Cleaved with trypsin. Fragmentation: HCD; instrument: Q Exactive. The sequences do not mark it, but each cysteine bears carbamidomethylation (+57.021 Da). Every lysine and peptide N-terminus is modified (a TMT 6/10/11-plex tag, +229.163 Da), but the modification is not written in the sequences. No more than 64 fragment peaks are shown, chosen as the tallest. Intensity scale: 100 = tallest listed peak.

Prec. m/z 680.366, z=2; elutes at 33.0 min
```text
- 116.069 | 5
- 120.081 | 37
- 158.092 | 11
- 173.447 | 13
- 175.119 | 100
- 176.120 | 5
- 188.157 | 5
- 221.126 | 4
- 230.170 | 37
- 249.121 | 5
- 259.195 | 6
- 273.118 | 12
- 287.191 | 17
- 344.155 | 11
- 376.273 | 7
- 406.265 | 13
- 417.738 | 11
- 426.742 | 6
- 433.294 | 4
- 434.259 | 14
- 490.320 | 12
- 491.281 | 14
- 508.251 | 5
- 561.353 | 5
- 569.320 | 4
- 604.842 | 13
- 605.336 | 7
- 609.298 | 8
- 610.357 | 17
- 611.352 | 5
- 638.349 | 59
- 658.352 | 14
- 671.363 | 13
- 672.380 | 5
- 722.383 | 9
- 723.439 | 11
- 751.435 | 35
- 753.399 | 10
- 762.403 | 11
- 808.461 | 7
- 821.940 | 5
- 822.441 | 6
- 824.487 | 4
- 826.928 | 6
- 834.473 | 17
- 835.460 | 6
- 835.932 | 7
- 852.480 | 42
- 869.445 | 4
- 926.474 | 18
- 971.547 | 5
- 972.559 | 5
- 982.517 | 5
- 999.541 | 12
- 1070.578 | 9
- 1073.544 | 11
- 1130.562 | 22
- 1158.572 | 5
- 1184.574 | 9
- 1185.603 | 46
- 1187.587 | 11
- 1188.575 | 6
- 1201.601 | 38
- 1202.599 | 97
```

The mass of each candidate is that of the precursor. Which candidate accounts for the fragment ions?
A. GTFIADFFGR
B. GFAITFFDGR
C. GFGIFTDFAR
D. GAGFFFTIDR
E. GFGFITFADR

Answer: E (GFGFITFADR).

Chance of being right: 0.99
Interpreted peaks:
immonium F 120.08
y1-NH3 158.09
y1 175.12
int TF-CO 221.13
intact tag 230.17
int TF 249.12
a1 259.20
y2-NH3 273.12
b1 287.19
y3-NH3 344.16
a2 406.27
b2 434.26
b3 491.28
y4 508.25
y5 609.30
a4 610.36
b4 638.35
parent-H2O^2+ 671.36
y6 722.38
a5 723.44
b5 751.44
a6 824.49
b6-H2O 834.47
b6 852.48
y7 869.45
y8 926.47
b7 999.54
b8 1070.58
y9 1073.54
b9 1185.60